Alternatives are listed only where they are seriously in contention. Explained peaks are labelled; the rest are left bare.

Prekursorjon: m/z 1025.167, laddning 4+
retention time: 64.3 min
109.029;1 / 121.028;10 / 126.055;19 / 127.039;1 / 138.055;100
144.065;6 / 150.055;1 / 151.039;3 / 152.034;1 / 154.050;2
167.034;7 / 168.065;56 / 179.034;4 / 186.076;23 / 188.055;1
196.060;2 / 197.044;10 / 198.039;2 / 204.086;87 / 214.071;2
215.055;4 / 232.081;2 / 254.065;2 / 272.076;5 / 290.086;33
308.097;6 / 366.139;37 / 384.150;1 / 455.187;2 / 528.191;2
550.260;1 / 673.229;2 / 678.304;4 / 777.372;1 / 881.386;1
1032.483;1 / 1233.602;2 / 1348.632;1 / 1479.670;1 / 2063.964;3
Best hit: unassigned
Observed mass: 4096.639 Da

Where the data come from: Taxonomy: Mus musculus. Recorded for this sample: strain: CD1; material: plasma; extract: heparin-bound fraction; health: normal pancreas. The sample was digested using trypsin. Spectra were acquired on Q Exactive.